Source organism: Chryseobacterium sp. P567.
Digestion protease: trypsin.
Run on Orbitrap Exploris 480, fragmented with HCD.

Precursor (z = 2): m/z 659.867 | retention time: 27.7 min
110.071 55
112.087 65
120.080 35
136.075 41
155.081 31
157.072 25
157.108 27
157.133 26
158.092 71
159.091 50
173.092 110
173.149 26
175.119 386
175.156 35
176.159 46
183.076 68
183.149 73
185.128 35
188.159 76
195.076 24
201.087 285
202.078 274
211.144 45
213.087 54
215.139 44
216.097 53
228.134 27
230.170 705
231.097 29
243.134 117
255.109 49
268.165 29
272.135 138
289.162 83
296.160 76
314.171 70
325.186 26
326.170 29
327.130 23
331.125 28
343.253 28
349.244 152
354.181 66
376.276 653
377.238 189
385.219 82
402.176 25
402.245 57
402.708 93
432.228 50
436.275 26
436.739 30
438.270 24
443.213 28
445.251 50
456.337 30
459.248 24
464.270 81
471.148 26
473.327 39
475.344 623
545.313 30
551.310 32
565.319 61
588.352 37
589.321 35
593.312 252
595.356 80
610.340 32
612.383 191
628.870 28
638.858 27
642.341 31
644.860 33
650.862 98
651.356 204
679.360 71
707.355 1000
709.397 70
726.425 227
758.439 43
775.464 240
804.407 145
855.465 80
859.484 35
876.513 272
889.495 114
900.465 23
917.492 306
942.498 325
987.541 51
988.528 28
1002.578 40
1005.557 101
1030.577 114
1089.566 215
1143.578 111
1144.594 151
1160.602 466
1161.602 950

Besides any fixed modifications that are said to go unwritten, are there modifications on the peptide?
Yes, it bears a TMT 6/10/11-plex tag on the N-terminus.

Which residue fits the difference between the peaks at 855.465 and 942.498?
Peak-to-peak difference 87.033; matches serine (S), residue mass 87.032.

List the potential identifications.
(+229.16)-FSENPIINR (0.99)

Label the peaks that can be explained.
m/z 112.087: R-NH3 immonium
m/z 120.080: F immonium
m/z 157.108: y1-H2O
m/z 158.092: y1-NH3
m/z 175.119: y1
m/z 230.170: whole tag
m/z 272.135: y2-NH3
m/z 289.162: y2
m/z 325.186: internal NPI
m/z 331.125: internal SEN
m/z 349.244: a1
m/z 377.238: b1
m/z 385.219: y3-NH3
m/z 402.245: y3
m/z 436.275: a2
m/z 438.270: internal NPII
m/z 464.270: b2
m/z 565.319: a3
m/z 593.312: b3
m/z 595.356: y5-NH3
m/z 612.383: y5
m/z 650.862: p-H2O 2+
m/z 651.356: p-NH3 2+
m/z 679.360: a4
m/z 707.355: b4
m/z 709.397: y6-NH3
m/z 726.425: y6
m/z 804.407: b5
m/z 855.465: y7
m/z 889.495: a6
m/z 900.465: b6-NH3
m/z 917.492: b6
m/z 942.498: y8
m/z 1002.578: a7
m/z 1030.577: b7

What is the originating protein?
Glycosidase (EG352_16030, A0AAD0YXK5, Chryseobacterium indologenes), residues 24 to 32 (not unique: other genes encoding it, 1).